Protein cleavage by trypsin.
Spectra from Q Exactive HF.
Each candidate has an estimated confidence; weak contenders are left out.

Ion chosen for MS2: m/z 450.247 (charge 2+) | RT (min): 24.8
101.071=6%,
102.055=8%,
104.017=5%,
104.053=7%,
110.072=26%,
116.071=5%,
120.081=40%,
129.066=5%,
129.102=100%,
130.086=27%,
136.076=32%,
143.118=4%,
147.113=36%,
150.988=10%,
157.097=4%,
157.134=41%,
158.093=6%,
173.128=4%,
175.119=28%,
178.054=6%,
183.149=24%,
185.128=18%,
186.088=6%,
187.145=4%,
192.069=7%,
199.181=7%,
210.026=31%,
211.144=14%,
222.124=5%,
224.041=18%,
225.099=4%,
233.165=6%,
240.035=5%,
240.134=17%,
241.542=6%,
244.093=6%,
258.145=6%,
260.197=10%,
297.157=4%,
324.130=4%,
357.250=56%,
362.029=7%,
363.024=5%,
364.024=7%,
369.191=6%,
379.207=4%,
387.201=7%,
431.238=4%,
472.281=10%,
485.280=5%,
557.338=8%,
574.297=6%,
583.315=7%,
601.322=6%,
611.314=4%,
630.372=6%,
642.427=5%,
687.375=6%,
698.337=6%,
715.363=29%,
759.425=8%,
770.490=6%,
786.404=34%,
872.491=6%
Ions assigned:
147.113 y1 +K
260.197 y2 +L
357.250 y3 +P
472.281 y4 +D
601.322 y5 +E
715.363 y6 +N
786.404 y7 +A
185.128 b2 +LA
129.102 y1-H2O
130.086 y1-NH3
583.315 y5-H2O
698.337 y6-NH3
157.134 a2
102.055 immonium E
First choice: LANEDPLK (99%)
Chemical formula: C39H66N10O14
Bonds covered: 7 of 7
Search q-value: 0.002
Neutral mass: 898.479 Da
Order taken from the database: none